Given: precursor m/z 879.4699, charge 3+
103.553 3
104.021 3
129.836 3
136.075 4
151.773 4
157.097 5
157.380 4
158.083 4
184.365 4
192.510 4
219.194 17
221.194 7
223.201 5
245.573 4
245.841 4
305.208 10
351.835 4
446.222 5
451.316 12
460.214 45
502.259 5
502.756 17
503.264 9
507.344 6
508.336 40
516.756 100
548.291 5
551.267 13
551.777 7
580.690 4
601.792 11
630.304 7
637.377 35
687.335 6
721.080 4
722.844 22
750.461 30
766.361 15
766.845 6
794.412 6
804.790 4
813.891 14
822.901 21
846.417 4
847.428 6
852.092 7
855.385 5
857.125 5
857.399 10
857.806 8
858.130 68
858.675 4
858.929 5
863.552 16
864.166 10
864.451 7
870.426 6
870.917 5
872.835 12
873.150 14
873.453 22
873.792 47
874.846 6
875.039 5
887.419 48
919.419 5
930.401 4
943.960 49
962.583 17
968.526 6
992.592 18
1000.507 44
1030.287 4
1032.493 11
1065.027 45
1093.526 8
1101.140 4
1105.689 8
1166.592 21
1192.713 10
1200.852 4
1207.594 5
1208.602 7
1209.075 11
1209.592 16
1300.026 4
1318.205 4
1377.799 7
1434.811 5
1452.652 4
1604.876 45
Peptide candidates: {"[iTRAQ8plex]-AGDM[Oxidation]SHIS[Dehydrated]TGGGASLELLEGK[iTRAQ8plex]": "probable, 85%", "none of these": "unlikely, 15%"}
Mods: an iTRAQ 8-plex tag on the N-terminus, oxidation on M4, dehydration on S8 and an iTRAQ 8-plex tag on K21 | Formula: C98[13C]14H186N30[15N]2O38S | Mass error: +5.4 ppm | Intensity explained: 68% | Cleavages seen: 15 of 20 | From protein: Phosphoglycerate kinase (PGK1, Q9M7P7) | Residues: 410-430 | Protein's organism: Phaeodactylum tricornutum | Measured neutral mass: 2635.388 Da | Order not fixed by the main ion series: A1-D3, M4-H6
Peak identities:
  451.316 y1
  460.214 b6^2+
  508.336 y2
  516.756 b7^2+
  548.291 b3
  551.267 b8^2+
  601.792 b9^2+
  630.304 b10^2+
  637.377 y3
  687.335 b12^2+
  722.844 b13^2+
  750.461 y4
  766.361 b14^2+
  813.891 b15-18^2+
  822.901 b15^2+
  858.130 p-64^3+
  863.552 y5
  873.453 p-18^3+
  873.792 p-17^3+
  887.419 b16^2+
  919.419 b6
  943.960 b17^2+
  992.592 y6
  1000.507 b18^2+
  1032.493 b7
  1065.027 b19^2+
  1093.526 b20^2+
  1105.689 y7
  1192.713 y8
  1377.799 y11
  1434.811 y12
  1604.876 y14

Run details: Sample source (organism): Phaeodactylum tricornutum. Recorded for this sample: material: cells. The digestion used trypsin. Which instrument? LTQ Orbitrap Velos.